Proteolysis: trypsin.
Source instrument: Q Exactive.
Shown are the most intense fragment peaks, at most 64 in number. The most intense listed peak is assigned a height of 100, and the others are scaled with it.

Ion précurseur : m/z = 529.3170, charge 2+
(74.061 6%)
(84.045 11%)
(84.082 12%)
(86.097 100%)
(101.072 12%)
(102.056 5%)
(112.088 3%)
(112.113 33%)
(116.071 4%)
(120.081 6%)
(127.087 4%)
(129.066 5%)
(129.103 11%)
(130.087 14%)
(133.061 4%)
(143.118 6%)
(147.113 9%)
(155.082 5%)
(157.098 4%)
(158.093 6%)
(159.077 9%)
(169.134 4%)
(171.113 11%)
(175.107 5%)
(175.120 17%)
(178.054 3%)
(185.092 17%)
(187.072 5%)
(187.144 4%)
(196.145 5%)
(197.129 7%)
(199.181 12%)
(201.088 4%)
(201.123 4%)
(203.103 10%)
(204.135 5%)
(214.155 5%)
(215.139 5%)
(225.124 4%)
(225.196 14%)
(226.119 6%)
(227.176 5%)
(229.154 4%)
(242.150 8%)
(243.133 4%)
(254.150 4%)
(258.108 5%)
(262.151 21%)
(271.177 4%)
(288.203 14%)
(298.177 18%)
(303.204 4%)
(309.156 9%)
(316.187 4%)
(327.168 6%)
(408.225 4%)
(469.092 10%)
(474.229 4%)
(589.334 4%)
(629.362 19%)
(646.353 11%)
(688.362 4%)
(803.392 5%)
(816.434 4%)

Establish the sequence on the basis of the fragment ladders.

Precursor m/z 529.3170, charge 2+, neutral mass 1056.619 Da.

y-ion series, C-terminus onward, starting at 19.018 (water plus a proton):
y1 147.113: +128.095 = K
y2 204.135: +57.022 = G
y3 303.204: +99.069 = V
y? 629.362: +326.158 = a stretch of undetermined residues
Last y ion to MH+: 428.26 = a stretch of undetermined residues

Take a proton (1.007) as the start and read the b series from the N-terminus:
b2 203.103: +202.096 = a mass that would fit A + M, or C + V, or T + T
b3 316.187: +113.084 = L/I

From b 316.187, y 629.362 and the neutral mass: 113.09 = L/I

From these steps alone: [202.096]LL[326.158]VGK. I and L are not distinguished.

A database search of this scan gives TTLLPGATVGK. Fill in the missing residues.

- TT: calculated 202.095, observed 202.096
- PGAT: calculated 326.159, observed 326.158
The whole peptide comes to 1056.618 Da, against 1056.619 measured.

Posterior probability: 99%
Interpreted peaks:
86.097: imm(L/I)
629.362: y7
298.177: b3-H2O
185.092: b2-H2O
130.087: y1-NH3
84.082: imm(K-NH3)
129.103: y1-H2O
203.103: b2
147.113: y1
226.119: internal PGA
74.061: a1
327.168: internal PGAT
204.135: y2
175.107: a2
316.187: b3
303.204: y3